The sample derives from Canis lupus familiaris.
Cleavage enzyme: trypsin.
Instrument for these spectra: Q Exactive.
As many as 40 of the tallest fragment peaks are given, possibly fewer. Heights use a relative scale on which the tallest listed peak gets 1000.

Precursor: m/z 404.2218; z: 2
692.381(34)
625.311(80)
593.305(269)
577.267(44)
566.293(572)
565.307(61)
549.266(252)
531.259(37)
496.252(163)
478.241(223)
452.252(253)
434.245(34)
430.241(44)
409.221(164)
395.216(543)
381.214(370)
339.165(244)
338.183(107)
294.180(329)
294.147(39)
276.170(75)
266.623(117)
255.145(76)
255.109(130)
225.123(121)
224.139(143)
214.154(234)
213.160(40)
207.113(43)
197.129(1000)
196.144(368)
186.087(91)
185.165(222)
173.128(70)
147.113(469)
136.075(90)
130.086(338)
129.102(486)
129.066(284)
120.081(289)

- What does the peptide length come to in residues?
  Peptide length = 7 residues.

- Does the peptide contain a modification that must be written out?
  No, none to report.

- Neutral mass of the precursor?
  806.429 Da [(m/z − 1.00728) × 2].

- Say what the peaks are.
  147.113 → y1+ +K
294.180 → y2+ +F
381.214 → y3+ +S
452.252 → y4+ +A
566.293 → y5+ +N
129.102 → y1-H2O+
130.086 → y1-NH3+
276.170 → y2-H2O+
434.245 → y4-H2O+
549.266 → y5-NH3+
224.139 → b2-H2O+
225.123 → b2-NH3+
338.183 → b3-H2O+
339.165 → b3-NH3+
409.221 → b4-H2O+
496.252 → b5-H2O+
214.154 → a2+
395.216 → precursor-H2O++
186.087 → internal NA
120.081 → Imm-F

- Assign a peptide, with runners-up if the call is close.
  QINASFK (99%)

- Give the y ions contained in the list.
  y1, y2, y3, y4 and y5.

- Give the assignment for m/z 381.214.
  It is y3+ at m/z 381.214: the last 3 residues (SFK), charge 1+.